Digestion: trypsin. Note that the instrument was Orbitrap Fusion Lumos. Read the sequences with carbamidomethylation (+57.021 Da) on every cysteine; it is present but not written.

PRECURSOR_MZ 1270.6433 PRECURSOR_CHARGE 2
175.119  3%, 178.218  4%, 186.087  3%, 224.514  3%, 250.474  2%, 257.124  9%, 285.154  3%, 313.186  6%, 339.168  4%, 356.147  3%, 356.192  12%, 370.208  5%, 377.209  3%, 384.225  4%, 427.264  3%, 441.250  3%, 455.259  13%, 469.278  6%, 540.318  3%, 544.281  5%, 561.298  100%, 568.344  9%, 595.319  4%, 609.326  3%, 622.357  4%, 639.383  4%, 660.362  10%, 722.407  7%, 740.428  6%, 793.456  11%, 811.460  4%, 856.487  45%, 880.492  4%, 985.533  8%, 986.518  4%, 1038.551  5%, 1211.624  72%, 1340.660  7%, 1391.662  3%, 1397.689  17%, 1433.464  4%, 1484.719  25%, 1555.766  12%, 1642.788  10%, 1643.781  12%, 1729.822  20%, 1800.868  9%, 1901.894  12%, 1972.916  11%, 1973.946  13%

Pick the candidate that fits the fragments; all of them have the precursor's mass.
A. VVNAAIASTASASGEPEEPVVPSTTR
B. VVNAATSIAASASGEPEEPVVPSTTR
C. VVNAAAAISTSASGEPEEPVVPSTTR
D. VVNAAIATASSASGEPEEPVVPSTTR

It's D: VVNAAIATASSASGEPEEPVVPSTTR.

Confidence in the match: 0.99
Annotation: y1 = 175.119 | y3 = 377.209 | y5 = 561.298 | y6 = 660.362 | y8 = 856.487 | y11 = 1211.624 | y12 = 1340.660 | y13 = 1397.689 | y14 = 1484.719 | y16 = 1642.788 | y17 = 1729.822 | y18 = 1800.868 | y19 = 1901.894 | y20 = 1972.916 | b3 = 313.186 | b4 = 384.225 | b5 = 455.259 | b6 = 568.344 | b7 = 639.383 | b8 = 740.428 | b9 = 811.460 | b11 = 985.533 | b17 = 1555.766 | y5-17 = 544.281 | b7-17 = 622.357 | b8-18 = 722.407 | b9-18 = 793.456 | b10-18 = 880.492 | b12-18 = 1038.551 | a5 = 427.264 | int NA = 186.087 | int NAA = 257.124 | int VNA = 285.154 | int EPE = 356.147 | int VNAA = 356.192 | int NAAI = 370.208 | y16 M+1 = 1643.781